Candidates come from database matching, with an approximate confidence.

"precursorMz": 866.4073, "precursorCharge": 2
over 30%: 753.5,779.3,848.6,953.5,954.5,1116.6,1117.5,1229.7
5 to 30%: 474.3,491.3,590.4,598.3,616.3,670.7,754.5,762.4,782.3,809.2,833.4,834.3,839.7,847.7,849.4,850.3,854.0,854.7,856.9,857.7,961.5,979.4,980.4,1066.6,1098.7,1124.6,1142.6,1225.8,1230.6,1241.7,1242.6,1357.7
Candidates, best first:
1. DSDGQLYSLYVDTQK | near certain
Formula: C75H114N18O29; Calculated mass: 1730.7999 Da; Error: +0.1 ppm; Matched intensity: 73%; Neutral mass: 1730.800 Da; Order not fixed by the main ion series: S2-G4, S8-L9, D12-K15
Peak annotations:
m/z 953.5: y8
m/z 753.5: y6
m/z 1116.6: y9
m/z 1117.5: y9 M+1
m/z 1229.7: y10
m/z 779.3: b7
m/z 954.5: y8 M+1
m/z 590.4: y5
m/z 491.3: y4
m/z 979.4: b9
m/z 1241.7: b11
m/z 616.3: b6
m/z 1230.6: y10 M+1
m/z 754.5: y6 M+1
m/z 961.5: b9-H2O
m/z 1142.6: b10
m/z 857.7: p-H2O^2
m/z 1357.7: y11
m/z 474.3: y4-NH3
m/z 1124.6: b10-H2O
m/z 809.2: y14^2
m/z 1242.6: b11 M+1
m/z 980.4: b9 M+1
m/z 598.3: b6-H2O

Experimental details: The study covers Bathymodiolus thermophilus and Bathymodiolus azoricus. Conditions of this sample: material: gill tissue. The protease used was trypsin. Fragment masses are of low resolution, good to about 0.5 m/z.